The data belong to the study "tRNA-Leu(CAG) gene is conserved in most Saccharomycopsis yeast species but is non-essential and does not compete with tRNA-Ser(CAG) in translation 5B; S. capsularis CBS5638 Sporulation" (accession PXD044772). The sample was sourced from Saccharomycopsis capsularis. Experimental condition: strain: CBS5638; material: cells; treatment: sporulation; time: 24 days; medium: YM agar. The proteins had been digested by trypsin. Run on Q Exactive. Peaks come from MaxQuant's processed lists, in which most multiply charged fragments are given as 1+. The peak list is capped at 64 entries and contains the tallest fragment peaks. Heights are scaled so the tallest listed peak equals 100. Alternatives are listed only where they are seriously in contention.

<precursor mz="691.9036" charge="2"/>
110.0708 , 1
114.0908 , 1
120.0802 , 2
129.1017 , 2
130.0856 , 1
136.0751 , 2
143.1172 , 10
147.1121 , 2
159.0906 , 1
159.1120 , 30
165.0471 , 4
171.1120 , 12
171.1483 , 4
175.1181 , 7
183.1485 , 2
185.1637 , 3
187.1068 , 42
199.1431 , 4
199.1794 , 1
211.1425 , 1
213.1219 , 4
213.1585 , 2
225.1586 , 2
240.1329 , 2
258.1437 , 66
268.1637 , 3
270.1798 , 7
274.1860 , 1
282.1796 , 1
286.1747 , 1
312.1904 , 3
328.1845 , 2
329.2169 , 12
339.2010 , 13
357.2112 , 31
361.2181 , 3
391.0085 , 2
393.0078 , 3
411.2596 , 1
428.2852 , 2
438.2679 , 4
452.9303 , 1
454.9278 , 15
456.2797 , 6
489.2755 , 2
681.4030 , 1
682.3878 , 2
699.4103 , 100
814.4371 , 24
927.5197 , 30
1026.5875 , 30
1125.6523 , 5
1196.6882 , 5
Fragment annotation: 143.12 is internal-VA-CO, 159.11 is a2, 171.11 is internal-VA, 171.15 is internal-VV-CO, 175.12 is y1, 183.15 is internal-PI-CO, 185.16 is internal-VI-CO, 187.11 is b2, 199.14 is internal-VV, 211.14 is internal-PI, 213.16 is internal-VI, 240.13 is b3-H2O, 258.14 is b3, 270.18 is internal-VAV, 274.19 is y2, 328.18 is internal-VID, 329.22 is a4, 339.20 is b4-H2O, 357.21 is b4, 361.22 is y3, 428.29 is a5, 438.27 is b5-H2O, 456.28 is b5, 489.28 is y4, 681.40 is y6-H2O, 682.39 is y6-NH3, 699.41 is y6, 814.44 is y7, 927.52 is y8, 1026.59 is y9, 1125.65 is y10, 1196.69 is y11
Candidate peptides:
#1 SVAVVIDPIQSVR - confident
PTMs: none | Elemental formula: C61H107N17O19 | Calculated monoisotopic mass: 1381.7929 Da | Precursor mass error: -0.2 ppm | Share of listed intensity explained: 90% | Cleavages seen: 10 of 12 | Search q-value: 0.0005 | Measured neutral mass: 1381.793 Da